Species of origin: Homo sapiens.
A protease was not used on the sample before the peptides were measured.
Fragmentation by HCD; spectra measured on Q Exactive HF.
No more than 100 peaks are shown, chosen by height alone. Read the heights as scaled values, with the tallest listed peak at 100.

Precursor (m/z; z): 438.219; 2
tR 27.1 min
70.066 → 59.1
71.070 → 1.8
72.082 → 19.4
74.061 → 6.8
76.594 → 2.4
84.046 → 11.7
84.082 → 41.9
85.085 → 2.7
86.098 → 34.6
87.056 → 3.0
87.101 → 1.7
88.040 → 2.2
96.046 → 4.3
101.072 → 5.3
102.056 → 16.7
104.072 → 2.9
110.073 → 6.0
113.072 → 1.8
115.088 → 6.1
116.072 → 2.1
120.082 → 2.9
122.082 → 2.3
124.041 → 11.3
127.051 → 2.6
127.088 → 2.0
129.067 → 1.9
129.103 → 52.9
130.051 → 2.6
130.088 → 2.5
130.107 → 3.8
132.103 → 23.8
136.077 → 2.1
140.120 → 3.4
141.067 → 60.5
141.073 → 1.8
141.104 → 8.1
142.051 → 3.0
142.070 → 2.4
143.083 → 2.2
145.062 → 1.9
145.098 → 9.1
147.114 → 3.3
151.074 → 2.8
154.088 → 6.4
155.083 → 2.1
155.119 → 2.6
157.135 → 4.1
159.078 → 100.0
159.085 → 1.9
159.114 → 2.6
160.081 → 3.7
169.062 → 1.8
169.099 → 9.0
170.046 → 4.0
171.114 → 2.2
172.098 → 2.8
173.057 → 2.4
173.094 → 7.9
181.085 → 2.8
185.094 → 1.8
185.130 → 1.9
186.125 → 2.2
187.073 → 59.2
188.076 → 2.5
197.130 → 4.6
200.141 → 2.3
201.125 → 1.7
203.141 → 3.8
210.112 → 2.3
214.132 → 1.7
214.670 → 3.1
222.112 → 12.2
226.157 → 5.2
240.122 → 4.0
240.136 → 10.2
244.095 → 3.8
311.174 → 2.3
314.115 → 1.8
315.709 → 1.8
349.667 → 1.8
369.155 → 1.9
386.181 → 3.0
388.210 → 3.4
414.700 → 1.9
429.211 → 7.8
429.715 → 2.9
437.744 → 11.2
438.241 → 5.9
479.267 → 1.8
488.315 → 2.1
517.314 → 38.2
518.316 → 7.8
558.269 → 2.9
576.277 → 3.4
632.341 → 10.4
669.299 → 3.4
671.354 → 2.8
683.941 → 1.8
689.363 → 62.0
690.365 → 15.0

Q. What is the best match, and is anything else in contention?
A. GEGDGRTAL
Estimated confidence: 99%
Not ruled out: none

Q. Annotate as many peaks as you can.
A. 159.08 [a2]; 689.36 [y7]; 187.07 [b2]; 517.31 [y5]; 86.10 [Imm-L/I]; 132.10 [y1]; 102.06 [Imm-E]; 690.37 [y7 M+1]; 84.05 [Imm-E-H2O]; 632.34 [y6]; 145.10 [int TA-CO]; 173.09 [int TA]; 429.21 [precursor-H2O²⁺]; 518.32 [y5 M+1]; 74.06 [Imm-T]; 203.14 [y2]; 244.10 [b3]; 160.08 [a2 M+1]; 386.18 [int GDGR]; 429.72 [precursor-H2O²⁺ M+1]; 671.35 [y7-H2O]; 188.08 [b2 M+1]; 173.06 [int GD]; 88.04 [Imm-D]; 155.08 [int TA-H2O]; 145.06 [int GD-CO]; 185.13 [y2-H2O]; 169.06 [b2-H2O]; 214.13 [int GR]; 87.10 [Imm-L/I M+1]